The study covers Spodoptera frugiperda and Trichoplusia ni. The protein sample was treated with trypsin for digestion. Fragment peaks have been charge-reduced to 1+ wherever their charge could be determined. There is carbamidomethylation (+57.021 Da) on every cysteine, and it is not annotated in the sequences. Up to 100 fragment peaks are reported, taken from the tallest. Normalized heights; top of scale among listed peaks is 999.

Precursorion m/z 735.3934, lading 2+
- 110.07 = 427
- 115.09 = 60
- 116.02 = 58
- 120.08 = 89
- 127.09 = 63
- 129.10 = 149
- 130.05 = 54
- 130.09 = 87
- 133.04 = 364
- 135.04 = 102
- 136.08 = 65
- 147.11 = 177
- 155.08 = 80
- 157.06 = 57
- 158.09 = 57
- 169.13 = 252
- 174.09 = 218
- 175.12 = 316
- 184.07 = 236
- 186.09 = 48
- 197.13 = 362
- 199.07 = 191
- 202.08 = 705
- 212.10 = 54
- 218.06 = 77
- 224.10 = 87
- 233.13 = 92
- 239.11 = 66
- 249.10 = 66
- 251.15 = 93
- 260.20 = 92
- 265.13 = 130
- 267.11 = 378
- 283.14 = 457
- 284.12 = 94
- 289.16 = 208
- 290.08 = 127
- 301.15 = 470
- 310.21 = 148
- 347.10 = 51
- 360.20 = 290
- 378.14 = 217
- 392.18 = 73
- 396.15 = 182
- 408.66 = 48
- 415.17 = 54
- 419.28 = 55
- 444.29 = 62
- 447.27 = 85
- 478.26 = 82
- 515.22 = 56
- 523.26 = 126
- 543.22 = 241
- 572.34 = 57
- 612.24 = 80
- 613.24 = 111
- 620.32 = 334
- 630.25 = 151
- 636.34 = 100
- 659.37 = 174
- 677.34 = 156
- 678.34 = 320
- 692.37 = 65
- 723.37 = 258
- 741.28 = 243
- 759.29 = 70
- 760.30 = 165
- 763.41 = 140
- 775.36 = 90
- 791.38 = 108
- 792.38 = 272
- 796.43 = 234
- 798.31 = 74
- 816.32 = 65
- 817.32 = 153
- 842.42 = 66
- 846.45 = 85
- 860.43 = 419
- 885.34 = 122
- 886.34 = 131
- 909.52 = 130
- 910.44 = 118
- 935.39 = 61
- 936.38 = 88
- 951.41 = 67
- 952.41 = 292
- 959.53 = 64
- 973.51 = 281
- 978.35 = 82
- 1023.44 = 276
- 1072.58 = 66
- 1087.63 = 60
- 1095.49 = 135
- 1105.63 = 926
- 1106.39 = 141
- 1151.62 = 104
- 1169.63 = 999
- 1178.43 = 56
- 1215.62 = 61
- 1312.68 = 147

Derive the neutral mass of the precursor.
Mass (neutral) 1468.772 Da, computed as (m/z − 1.00728) × 2.

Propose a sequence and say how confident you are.
NSVPVLHSSAAM[Oxidation]LK
How sure: almost certain

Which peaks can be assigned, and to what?
- y(1), 147.11
- y(2), 260.20
- y(6), 636.34
- y(7), 723.37
- y(8), 860.43
- y(9), 973.51
- y(10), 1072.58
- y(11), 1169.63
- b(2), 202.08
- b(3), 301.15
- y(1)-H2O, 129.10
- y(1)-NH3, 130.09
- y(6)-CH4SO, 572.34
- y(7)-CH4SO, 659.37
- y(8)-CH4SO, 796.43
- y(8)-H2O, 842.42
- y(9)-CH4SO, 909.52
- y(11)-CH4SO, 1105.63
- y(11)-H2O, 1151.62
- b(2)-H2O, 184.07
- b(3)-H2O, 283.14
- a(2), 174.09
- internal-PVL, 310.21
- internal-PVLH, 447.27
- immonium H, 110.07

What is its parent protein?
Bystin (LOC118262385, A0A9R0CUB5, Spodoptera frugiperda), residues 302 to 315; the same sequence is also encoded elsewhere (other genes: 2).

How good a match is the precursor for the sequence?
With a calculated m/z of 735.3927, the error comes to +1.0 ppm.

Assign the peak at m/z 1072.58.
m/z: 1072.58 | Ion: y(10) | Description: the last 10 residues (VLHSSAAMLK), charge 1+

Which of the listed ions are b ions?
b2 and b3.